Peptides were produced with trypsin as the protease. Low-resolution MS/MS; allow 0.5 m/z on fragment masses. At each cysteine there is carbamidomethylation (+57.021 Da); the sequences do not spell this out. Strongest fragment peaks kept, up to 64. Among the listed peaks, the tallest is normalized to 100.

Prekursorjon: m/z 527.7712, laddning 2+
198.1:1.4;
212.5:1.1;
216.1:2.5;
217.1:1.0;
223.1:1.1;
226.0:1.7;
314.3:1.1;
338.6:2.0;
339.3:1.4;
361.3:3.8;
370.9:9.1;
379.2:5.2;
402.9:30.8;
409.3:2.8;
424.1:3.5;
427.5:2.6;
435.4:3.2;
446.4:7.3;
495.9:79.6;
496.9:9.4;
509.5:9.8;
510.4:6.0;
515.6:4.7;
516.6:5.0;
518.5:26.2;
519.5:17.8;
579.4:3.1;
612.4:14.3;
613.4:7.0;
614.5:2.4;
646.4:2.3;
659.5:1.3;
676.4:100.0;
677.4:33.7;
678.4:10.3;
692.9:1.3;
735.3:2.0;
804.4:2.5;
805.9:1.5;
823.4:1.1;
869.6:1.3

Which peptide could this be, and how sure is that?
YSKPGLSM(ox)R
Posterior probability: 99%
Competing matches: none close

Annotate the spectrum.
| m/z | ion |
|---|---|
| 338.6 | y6²⁺ |
| 361.3 | b3-H2O |
| 379.2 | b3 |
| 402.9 | y7²⁺ |
| 409.3 | y3 |
| 446.4 | y8²⁺ |
| 518.5 | parent-H2O²⁺ |
| 579.4 | y5 |
| 646.4 | b6 |
| 676.4 | y6 |
| 677.4 | y6 M+1 |
| 804.4 | y7 |

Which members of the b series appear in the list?
b3 and b6.